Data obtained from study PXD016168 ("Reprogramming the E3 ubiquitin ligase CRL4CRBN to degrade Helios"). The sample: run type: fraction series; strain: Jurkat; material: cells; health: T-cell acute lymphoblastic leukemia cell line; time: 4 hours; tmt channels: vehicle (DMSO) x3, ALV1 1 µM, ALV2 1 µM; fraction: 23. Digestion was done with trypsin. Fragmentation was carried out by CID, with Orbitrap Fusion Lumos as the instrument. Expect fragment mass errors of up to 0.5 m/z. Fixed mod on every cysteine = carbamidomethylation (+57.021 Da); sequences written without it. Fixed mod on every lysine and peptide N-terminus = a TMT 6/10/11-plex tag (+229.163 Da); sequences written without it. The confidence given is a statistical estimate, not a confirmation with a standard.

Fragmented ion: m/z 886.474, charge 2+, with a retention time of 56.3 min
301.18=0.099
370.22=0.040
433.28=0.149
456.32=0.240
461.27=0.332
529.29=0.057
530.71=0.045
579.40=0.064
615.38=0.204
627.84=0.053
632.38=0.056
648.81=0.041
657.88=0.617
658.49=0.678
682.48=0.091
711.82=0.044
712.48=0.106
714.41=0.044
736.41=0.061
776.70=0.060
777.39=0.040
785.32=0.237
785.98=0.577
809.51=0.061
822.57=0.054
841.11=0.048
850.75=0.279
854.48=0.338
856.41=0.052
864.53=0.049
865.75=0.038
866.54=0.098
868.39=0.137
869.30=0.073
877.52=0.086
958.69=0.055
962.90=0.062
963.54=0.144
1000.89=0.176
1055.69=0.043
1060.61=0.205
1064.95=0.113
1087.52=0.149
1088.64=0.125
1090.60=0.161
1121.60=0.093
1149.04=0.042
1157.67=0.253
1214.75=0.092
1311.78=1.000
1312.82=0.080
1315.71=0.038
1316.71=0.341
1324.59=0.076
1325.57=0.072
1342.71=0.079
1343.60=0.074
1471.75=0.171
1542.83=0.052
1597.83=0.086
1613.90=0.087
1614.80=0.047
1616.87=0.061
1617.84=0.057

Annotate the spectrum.
y13 at 1311.78, b11 at 1316.71, b2 at 461.27, y11 at 1157.67, y4 at 456.32, y10 at 1060.61, b4 at 615.38, y14 at 1471.75, b9 at 1090.60, a2 at 433.28, y9 at 963.54, b5 at 712.48, b1 at 301.18, y8 at 866.54, y12 at 1214.75, y6 at 682.48, precursor-H2O++ at 877.52, b14 at 1597.83, y13 isotope at 1312.82, y11++ at 579.40, b6 at 809.51, y14++ at 736.41

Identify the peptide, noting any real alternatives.
* ACPGPPPPSPEPLAR (99%)

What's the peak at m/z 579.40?
What appears at m/z 579.40 is y11++, namely the last 11 residues (PPPPSPEPLAR), charge 2+.